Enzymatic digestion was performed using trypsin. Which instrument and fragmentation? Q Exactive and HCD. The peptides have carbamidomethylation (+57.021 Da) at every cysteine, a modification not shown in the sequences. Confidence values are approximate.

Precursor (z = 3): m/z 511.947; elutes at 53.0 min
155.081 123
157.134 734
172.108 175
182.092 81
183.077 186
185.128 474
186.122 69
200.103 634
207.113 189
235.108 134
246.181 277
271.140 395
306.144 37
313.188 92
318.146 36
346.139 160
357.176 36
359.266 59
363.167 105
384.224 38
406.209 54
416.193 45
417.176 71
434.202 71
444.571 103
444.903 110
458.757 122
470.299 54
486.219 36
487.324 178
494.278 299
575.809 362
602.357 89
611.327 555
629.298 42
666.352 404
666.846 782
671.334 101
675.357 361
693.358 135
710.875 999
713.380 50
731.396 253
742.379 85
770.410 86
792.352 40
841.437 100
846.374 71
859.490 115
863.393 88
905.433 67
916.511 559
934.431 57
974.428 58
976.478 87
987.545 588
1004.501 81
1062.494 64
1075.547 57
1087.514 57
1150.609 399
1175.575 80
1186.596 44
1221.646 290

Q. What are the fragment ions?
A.
| m/z | ion |
|---|---|
| 246.181 | y2 +VK |
| 359.266 | y3 +L |
| 487.324 | y4 +Q |
| 602.357 | y5 +D |
| 731.396 | y6 +E |
| 859.490 | y7 +K |
| 916.511 | y8 +G |
| 458.757 | y8++ |
| 987.545 | y9 +A |
| 494.278 | y9++ |
| 1150.609 | y10 +Y |
| 575.809 | y10++ |
| 1221.646 | y11 +A |
| 611.327 | y11++ |
| 710.875 | y13++ +AQ |
| 185.128 | b2 +IA |
| 313.188 | b3 +Q |
| 384.224 | b4 +A |
| 1175.575 | b11 |
| 470.299 | y4-NH3 |
| 713.380 | y6-H2O |
| 666.352 | y12-H2O++ |
| 666.846 | y12-NH3++ |
| 157.134 | a2 |
| 172.108 | int AQ-CO |
| 186.122 | int GK |
| 200.103 | int AQ |
| 207.113 | int AY-CO |
| 235.108 | int AY |
| 271.140 | int AQA |
| 306.144 | int AYA |
| 357.176 | int DQL |
| 363.167 | int QAY |
| 434.202 | int AQAY |
| 486.219 | int EDQL |

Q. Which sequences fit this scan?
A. IAQAYAGKEDQLVK
Posterior probability: 0.99
Alternatives: none close